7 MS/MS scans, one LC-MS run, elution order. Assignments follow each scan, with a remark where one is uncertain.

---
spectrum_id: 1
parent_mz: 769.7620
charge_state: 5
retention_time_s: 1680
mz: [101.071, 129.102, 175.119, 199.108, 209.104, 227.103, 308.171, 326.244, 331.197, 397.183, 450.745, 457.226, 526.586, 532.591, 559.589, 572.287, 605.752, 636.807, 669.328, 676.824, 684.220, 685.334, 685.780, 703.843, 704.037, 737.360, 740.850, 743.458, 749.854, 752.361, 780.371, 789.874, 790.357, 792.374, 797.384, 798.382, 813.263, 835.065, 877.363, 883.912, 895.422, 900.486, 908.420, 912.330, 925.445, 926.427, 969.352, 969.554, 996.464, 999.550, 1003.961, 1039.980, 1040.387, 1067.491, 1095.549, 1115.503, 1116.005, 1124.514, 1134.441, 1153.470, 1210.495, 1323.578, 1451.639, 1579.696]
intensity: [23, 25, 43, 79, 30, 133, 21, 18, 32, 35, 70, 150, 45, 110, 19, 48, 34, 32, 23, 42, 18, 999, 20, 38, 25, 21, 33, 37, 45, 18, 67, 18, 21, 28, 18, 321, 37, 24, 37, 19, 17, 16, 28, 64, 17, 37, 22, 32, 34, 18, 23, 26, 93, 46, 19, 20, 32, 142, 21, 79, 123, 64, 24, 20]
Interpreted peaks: {"imm(Q)": 101.071, "y1": 175.119, "internal-PE-CO": 199.108, "internal-PE": 227.103, "internal-PGAGN": 397.183, "y8^2": 450.745, "y12^3": 457.226, "y14^3": 532.591, "y10^2": 572.287, "b12^2": 605.752, "y11^2": 636.807, "y12-NH3^2": 676.824, "b6": 684.220, "y12^2": 685.334, "y13-H2O^2": 740.850, "y13^2": 749.854, "y14-NH3^2": 789.874, "b15^2": 790.357, "y14^2": 798.382, "b7": 813.263, "y16^2": 883.912, "y8": 900.486, "b8": 912.330, "b18^2": 926.427, "b9": 969.352, "y19^2": 996.464, "y20^2": 1039.980, "b10": 1040.387, "b22^2": 1067.491, "b23-H2O^2": 1115.503, "b23-NH3^2": 1116.005, "b23^2": 1124.514, "b11": 1153.470, "b12": 1210.495, "b13": 1323.578, "b14": 1451.639, "b15": 1579.696}
Ranked matches:
1. SDDNDHEVGALGLQQGKSPGAGNPEPEQDC[Carbamidomethyl]AARAPVR selected as M+2 (99%)

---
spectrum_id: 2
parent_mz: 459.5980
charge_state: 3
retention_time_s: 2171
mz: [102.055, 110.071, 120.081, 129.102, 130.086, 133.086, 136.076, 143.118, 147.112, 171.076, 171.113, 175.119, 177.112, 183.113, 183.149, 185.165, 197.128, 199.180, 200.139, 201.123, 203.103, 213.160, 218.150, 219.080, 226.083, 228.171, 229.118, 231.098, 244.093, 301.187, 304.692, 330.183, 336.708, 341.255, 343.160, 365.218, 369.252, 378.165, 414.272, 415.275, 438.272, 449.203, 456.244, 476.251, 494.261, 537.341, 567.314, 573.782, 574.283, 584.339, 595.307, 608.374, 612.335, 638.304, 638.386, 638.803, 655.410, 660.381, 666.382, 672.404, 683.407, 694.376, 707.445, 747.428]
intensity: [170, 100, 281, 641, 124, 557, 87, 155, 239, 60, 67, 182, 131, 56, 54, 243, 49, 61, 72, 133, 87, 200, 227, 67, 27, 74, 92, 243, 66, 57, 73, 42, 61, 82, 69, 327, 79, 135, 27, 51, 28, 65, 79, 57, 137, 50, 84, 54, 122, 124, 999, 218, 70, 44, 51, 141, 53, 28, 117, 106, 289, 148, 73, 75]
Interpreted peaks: {"imm(E)": 102.055, "imm(F)": 120.081, "y1-H2O": 129.102, "y1-NH3": 130.086, "y1": 147.112, "y3^2": 183.113, "y2-H2O": 200.139, "y2-NH3": 201.123, "y2": 218.150, "b2": 228.171, "b3": 341.255, "internal-VNE": 343.160, "y3": 365.218, "internal-TEF": 378.165, "internal-TEFA": 449.203, "internal-LVNE": 456.244, "y4-H2O": 476.251, "y4": 494.261, "b5-NH3": 537.341, "y5": 595.307, "a6": 655.410, "b6-NH3": 666.382, "b6": 683.407, "y6": 694.376}
Ranked matches:
1. VKLVNEVTEFAK (99%)

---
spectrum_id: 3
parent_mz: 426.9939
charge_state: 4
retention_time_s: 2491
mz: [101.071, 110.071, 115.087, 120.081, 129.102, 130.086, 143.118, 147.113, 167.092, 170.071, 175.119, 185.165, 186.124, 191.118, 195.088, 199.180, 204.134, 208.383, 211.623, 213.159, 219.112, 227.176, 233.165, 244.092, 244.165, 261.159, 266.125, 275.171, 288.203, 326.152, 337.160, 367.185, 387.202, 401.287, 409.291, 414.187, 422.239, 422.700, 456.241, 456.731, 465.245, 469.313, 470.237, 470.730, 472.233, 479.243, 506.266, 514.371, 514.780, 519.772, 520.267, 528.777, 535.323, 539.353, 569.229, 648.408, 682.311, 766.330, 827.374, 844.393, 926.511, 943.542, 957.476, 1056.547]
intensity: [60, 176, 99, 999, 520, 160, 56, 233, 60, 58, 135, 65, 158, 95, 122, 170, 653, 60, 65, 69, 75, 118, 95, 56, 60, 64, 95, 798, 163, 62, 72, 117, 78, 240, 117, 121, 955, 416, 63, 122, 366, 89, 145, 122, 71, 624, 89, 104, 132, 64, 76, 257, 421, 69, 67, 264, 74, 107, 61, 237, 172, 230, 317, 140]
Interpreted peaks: {"imm(Q)": 101.071, "imm(H)": 110.071, "imm(F)": 120.081, "y1-H2O": 129.102, "y1-NH3": 130.086, "y1": 147.113, "internal-LV-CO": 185.165, "y2-H2O": 186.124, "internal-FA-CO": 191.118, "internal-LI-CO": 199.180, "y2": 204.134, "y4^2": 211.623, "internal-LV": 213.159, "internal-FA": 219.112, "internal-LI": 227.176, "internal-IF-CO": 233.165, "internal-DQ": 244.092, "internal-IF": 261.159, "y3": 275.171, "b7-NH3^2": 414.187, "y4": 422.239, "b7^2": 422.700, "internal-DQLV": 456.241, "b8-H2O^2": 470.237, "b8-NH3^2": 470.730, "b8^2": 479.243, "b9-H2O^2": 519.772, "b9-NH3^2": 520.267, "b9^2": 528.777, "y5": 535.323, "y6": 648.408, "b7-NH3": 827.374, "b7": 844.393, "b8": 957.476, "b9": 1056.547}
Ranked matches:
1. FKSHTDQLVLIFAGK selected as M+1 (99%)

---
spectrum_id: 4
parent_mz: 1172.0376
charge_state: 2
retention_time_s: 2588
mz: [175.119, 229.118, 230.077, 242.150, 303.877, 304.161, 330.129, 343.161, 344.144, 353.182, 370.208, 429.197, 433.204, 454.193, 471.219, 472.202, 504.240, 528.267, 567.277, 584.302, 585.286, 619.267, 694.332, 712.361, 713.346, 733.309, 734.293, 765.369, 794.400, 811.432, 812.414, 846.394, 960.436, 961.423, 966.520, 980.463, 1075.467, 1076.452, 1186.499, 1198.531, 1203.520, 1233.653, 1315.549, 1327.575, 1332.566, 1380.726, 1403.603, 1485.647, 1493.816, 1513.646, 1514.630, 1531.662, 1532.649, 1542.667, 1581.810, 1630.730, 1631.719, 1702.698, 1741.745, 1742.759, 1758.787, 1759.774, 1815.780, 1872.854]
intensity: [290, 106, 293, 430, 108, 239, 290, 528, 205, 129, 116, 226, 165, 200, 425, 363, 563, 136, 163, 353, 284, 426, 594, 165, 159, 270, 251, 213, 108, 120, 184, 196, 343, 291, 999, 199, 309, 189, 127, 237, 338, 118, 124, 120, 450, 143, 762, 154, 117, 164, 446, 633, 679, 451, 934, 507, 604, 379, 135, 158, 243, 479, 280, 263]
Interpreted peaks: {"y1": 175.119, "internal-DL": 229.118, "b2": 230.077, "internal-LQ": 242.150, "y2": 304.161, "internal-AEE": 330.129, "b3": 343.161, "y3": 433.204, "b4-NH3": 454.193, "b4": 471.219, "y4": 504.240, "b5-NH3": 567.277, "b5": 584.302, "y5": 619.267, "b6": 713.346, "y6": 733.309, "b7-H2O": 794.400, "b7": 812.414, "y7": 846.394, "y8": 960.436, "y9": 1075.467, "y10-NH3": 1186.499, "y10": 1203.520, "y11-NH3": 1315.549, "y11": 1332.566, "y12": 1403.603, "y13-H2O": 1513.646, "y13-NH3": 1514.630, "y13": 1531.662, "y14": 1630.730, "y15-H2O": 1741.745, "y15-NH3": 1742.759, "y15": 1759.774, "y16": 1872.854}
Ranked matches:
1. NDLQLQ[Deamidated]VQAEQDNLNDAEER (85%)
2. NDLQLQVQ[Deamidated]AEQDNLNDAEER (10%)

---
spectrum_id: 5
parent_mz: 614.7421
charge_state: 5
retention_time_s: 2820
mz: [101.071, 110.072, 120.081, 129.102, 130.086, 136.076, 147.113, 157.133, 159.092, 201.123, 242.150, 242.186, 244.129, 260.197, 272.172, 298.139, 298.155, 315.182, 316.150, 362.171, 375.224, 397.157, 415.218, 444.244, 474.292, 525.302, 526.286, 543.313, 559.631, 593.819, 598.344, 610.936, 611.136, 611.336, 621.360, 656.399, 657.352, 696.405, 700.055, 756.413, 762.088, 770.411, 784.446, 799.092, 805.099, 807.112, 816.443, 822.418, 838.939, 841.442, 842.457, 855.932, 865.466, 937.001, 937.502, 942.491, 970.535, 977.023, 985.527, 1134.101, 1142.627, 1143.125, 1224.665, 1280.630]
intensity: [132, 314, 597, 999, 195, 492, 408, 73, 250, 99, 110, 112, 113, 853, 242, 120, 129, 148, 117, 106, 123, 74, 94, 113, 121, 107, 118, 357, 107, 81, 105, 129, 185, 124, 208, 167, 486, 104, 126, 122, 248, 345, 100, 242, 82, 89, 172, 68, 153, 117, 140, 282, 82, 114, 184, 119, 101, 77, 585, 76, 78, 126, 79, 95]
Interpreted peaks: {"imm(Q)": 101.071, "imm(H)": 110.072, "imm(F)": 120.081, "y1-H2O": 129.102, "y1-NH3": 130.086, "imm(Y)": 136.076, "y1": 147.113, "imm(W)": 159.092, "internal-SL": 201.123, "internal-LQ": 242.150, "y2-H2O": 242.186, "b2": 244.129, "y2": 260.197, "internal-DSL-H2O": 298.139, "internal-WK": 315.182, "internal-DSL": 316.150, "internal-FVD": 362.171, "y3": 375.224, "internal-DSLV": 415.218, "b4": 444.244, "y4": 474.292, "b5-H2O": 525.302, "b5-NH3": 526.286, "b5": 543.313, "y15^3": 559.631, "b10^2": 598.344, "prec-NH3^5": 610.936, "prec-NH3^5 isotope": 611.136, "prec-NH3^5 2nd isotope": 611.336, "y5": 621.360, "b6": 656.399, "y18^3": 657.352, "b12^2": 696.405, "y19^3": 700.055, "b21^3": 762.088, "y14^2": 770.411, "b22^3": 816.443, "y15^2": 838.939, "y7": 841.442, "y22^3": 842.457, "b23^3": 865.466, "y17^2": 937.001, "y17^2 isotope": 937.502, "y8": 942.491, "b8": 970.535, "y18^2": 985.527, "b21^2": 1142.627, "b21^2 isotope": 1143.125}
Ranked matches:
1. KDSLVLQWKPPVHSGRTPVTGYFVDLK selected as M+2 (99%)

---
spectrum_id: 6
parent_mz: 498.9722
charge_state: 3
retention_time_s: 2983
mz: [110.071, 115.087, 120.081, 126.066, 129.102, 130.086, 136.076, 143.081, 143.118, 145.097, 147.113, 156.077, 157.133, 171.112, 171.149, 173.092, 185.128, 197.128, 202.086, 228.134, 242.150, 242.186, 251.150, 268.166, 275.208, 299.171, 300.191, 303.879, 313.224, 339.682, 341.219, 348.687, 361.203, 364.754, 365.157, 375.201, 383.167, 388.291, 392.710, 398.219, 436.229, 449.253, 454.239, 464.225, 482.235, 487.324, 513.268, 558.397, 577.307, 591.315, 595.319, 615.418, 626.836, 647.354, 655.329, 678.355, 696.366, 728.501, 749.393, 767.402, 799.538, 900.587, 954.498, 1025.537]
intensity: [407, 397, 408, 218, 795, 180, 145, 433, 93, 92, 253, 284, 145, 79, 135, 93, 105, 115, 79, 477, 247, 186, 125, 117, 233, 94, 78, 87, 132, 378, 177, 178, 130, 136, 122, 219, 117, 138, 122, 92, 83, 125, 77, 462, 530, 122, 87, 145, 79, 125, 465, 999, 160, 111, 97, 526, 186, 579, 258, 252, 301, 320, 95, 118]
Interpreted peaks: {"imm(H)": 110.071, "a1": 126.066, "y1-H2O": 129.102, "y1-NH3": 130.086, "internal-LG-CO": 143.118, "internal-AT-CO": 145.097, "y1": 147.113, "internal-AL-CO": 157.133, "internal-LG": 171.112, "internal-AT": 173.092, "internal-AL": 185.128, "internal-LGG": 228.134, "internal-ALG": 242.150, "internal-LK": 242.186, "y2": 275.208, "internal-ALGG": 299.171, "b7-H2O^2": 339.682, "internal-LGGI": 341.219, "b7^2": 348.687, "y7^2": 364.754, "b4-H2O": 365.157, "b8-H2O^2": 375.201, "b4": 383.167, "y3": 388.291, "a5": 454.239, "b5-H2O": 464.225, "b5": 482.235, "y5": 558.397, "b6-H2O": 577.307, "b6": 595.319, "y6": 615.418, "b7-H2O": 678.355, "b7": 696.366, "y7": 728.501, "b8-H2O": 749.393, "b8": 767.402, "y8": 799.538, "y9": 900.587}
Ranked matches:
1. H[Oxidation]GATVLTALGGILKK (70%)

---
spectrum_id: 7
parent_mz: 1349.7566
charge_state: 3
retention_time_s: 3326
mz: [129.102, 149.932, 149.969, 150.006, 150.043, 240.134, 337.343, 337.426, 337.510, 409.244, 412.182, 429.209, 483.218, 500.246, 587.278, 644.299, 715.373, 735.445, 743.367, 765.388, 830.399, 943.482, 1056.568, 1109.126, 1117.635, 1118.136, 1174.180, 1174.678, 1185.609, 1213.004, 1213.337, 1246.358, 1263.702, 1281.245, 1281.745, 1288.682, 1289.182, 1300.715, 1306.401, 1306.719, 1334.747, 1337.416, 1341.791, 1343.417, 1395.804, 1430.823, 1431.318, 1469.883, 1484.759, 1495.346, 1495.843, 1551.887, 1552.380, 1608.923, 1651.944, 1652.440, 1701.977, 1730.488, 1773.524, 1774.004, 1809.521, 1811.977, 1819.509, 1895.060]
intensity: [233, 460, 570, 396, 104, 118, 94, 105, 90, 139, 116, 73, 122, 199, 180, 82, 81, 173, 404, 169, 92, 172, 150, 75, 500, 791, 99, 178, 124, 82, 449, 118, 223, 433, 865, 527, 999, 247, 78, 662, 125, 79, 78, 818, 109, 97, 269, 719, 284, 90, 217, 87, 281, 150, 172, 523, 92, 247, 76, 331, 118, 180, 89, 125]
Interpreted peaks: {"y1-H2O": 129.102, "b2-H2O": 240.134, "y3": 409.244, "b4-NH3": 412.182, "b4": 429.209, "b5-NH3": 483.218, "b5": 500.246, "b6": 587.278, "b7": 644.299, "a8": 715.373, "y12^2": 735.445, "b8": 743.367, "b9": 830.399, "b10": 943.482, "b11": 1056.568, "y19-NH3^2": 1109.126, "y19^2": 1117.635, "y19^2 isotope": 1118.136, "y20^2": 1174.180, "y20^2 isotope": 1174.678, "b12": 1185.609, "y22^2": 1281.245, "y22^2 isotope": 1281.745, "b25^2": 1288.682, "b25^2 isotope": 1289.182, "y11": 1341.791, "prec-NH3^3": 1343.417, "y25^2": 1430.823, "y25^2 isotope": 1431.318, "y12": 1469.883, "b15": 1484.759, "y26^2": 1495.346, "y26^2 isotope": 1495.843, "y27^2": 1551.887, "y27^2 isotope": 1552.380, "y29^2": 1651.944, "y29^2 isotope": 1652.440, "b18": 1811.977}
Ranked matches:
1. KEGNASGVSLLEALDTILPPTRPTDKPLRLPLQDVYK selected as M+2 (90%)

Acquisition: Sample species: Homo sapiens. Sample conditions: material: right atrium biopsy; clinical group: mitral valve regurgitation; fraction: 6. Enzymatic digestion was performed using trypsin. Fragment spectra were generated by HCD and measured on Q Exactive.